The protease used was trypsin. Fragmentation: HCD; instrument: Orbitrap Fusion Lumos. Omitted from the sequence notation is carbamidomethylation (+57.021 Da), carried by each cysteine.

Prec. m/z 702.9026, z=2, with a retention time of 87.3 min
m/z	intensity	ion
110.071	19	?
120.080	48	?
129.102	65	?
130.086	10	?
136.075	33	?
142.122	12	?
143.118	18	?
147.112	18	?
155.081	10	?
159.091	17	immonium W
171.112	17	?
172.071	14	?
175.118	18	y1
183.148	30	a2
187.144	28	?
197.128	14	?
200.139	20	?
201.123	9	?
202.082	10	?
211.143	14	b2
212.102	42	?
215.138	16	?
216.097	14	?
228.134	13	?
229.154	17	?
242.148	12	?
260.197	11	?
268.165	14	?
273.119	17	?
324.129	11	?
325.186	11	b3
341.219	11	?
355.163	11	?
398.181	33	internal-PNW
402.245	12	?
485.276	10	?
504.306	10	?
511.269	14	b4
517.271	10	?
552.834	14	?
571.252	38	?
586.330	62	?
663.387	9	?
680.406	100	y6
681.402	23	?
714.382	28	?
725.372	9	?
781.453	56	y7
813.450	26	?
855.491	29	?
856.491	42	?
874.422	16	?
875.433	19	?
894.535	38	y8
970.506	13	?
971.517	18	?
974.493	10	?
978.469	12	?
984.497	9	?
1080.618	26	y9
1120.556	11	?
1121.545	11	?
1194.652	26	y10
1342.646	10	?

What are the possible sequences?
1. IPNWLTPPLPTR - 99%

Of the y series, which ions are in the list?
y1, y6, y7, y8, y9 and y10.

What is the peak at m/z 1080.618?
The identity of the m/z 1080.618 peak is y9: the last 9 residues (WLTPPLPTR), charge 1+.